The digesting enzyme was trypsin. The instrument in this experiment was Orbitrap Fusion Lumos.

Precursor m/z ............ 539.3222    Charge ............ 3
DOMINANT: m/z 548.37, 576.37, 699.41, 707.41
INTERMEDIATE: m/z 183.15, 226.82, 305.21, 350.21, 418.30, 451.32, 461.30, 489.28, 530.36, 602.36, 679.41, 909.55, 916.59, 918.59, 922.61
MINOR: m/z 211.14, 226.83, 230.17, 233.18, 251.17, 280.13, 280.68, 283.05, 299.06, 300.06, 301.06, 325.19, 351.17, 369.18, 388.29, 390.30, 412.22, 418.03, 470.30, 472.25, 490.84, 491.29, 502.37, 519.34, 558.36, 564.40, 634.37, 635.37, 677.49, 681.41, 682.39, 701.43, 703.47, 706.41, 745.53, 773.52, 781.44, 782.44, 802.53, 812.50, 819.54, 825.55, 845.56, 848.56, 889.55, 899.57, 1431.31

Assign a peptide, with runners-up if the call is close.
(tmtpro)-LTGMPIPLNSLR - 99%

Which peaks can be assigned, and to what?
y4 at 489.28, y5 at 602.36, y6 at 699.41, y6++ at 350.21, y7 at 812.50, y8 at 909.55, b1 at 418.30, b2 at 519.34, b3 at 576.37, b4 at 707.41, y4-NH3 at 472.25, y6-H2O at 681.41, y6-NH3 at 682.39, b3-H2O at 558.36, a1 at 390.30, a3 at 548.37, a4 at 679.41, internal PI-CO at 183.15, internal PI at 211.14, internal PLN at 325.19, internal PLNS at 412.22, cleaved tag at 305.21

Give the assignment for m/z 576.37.
The peak at m/z 576.37 belongs to b3, i.e. the first 3 residues (LTG), charge 1+.

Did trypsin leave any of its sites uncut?
No.

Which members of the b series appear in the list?
b1, b2, b3 and b4.